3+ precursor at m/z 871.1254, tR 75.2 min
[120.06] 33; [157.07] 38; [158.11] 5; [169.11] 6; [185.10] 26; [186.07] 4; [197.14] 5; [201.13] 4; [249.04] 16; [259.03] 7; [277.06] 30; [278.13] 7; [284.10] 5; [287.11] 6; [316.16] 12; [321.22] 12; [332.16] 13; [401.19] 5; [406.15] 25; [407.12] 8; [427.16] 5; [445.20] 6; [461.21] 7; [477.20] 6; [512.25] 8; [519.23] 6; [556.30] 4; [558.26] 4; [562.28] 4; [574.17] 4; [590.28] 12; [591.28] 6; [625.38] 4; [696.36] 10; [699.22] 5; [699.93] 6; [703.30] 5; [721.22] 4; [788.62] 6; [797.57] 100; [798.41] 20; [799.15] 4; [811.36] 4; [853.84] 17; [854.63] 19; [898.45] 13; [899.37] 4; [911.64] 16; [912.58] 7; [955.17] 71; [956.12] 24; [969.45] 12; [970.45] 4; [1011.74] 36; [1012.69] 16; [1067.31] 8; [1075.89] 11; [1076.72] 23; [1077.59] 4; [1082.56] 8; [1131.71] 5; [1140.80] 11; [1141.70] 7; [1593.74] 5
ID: AIFEELSDIPVSVELASDFLDR[Label:13C(6)15N(4)]K[Label:13C(6)15N(2)]
Confidence: secure
Elemental formula: C105[13C]12H185N21[15N]6O39
Error: -0.2 ppm
Intensity explained: 62%
Bonds covered: 15 of 22
From protein: Glutamine--fructose-6-phosphate aminotransferase [isomerizing] (GFA1, P14742)
Organism: Saccharomyces cerevisiae
Order not fixed by the main ion series: A1-I2, P10-V11, S12-E14, F19-D21, R22-K23
Fragment ions: 120.06 is imm(F); 157.07 is a2; 185.10 is b2; 321.22 is y2; 332.16 is b3; 406.15 is y6++; 461.21 is b4; 562.28 is a5; 590.28 is b5; 591.28 is b5 isotope; 696.36 is y5; 699.22 is y12++; 703.30 is b6; 797.57 is y14++; 811.36 is y6; 853.84 is y15++; 898.45 is y7; 899.37 is y7 isotope; 911.64 is y16++; 955.17 is y17++; 969.45 is y8; 970.45 is y8 isotope; 1011.74 is y18++; 1075.89 is y19++; 1082.56 is y9; 1131.71 is y20-H2O++; 1140.80 is y20++; 1593.74 is y14

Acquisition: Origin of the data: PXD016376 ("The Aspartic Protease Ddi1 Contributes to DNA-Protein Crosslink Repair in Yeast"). This one is from Saccharomyces cerevisiae. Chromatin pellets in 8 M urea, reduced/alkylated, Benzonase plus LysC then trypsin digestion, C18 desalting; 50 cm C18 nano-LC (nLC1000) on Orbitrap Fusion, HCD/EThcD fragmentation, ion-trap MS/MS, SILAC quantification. Sample conditions: material: chromatin fraction. Digestion protease: trypsin. Recorded with HCD fragmentation (instrument: Orbitrap Fusion). Fragment masses are of low resolution, good to about 0.5 m/z.